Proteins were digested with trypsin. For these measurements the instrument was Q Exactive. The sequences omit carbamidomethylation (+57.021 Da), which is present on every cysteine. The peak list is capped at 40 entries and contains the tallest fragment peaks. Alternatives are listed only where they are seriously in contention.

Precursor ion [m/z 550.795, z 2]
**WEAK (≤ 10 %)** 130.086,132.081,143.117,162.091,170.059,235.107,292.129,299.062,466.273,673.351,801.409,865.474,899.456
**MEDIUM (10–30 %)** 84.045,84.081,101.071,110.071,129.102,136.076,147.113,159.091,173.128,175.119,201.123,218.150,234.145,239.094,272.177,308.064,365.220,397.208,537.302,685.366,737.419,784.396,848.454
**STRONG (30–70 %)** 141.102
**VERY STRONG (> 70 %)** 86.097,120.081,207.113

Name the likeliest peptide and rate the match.
IWQYIYSK
Chance of being right: 99%
Could also be: none close

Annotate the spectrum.
* 84.045 = Q-NH3 immonium
* 84.081 = K-NH3 immonium
* 86.097 = L/I immonium
* 101.071 = Q immonium
* 129.102 = y1-H2O
* 130.086 = y1-NH3
* 136.076 = Y immonium
* 147.113 = y1
* 159.091 = W immonium
* 234.145 = y2
* 272.177 = a2
* 397.208 = y3
* 673.351 = y5
* 801.409 = y6

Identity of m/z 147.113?
The peak at m/z 147.113 is y1: the last residue (K), charge 1+.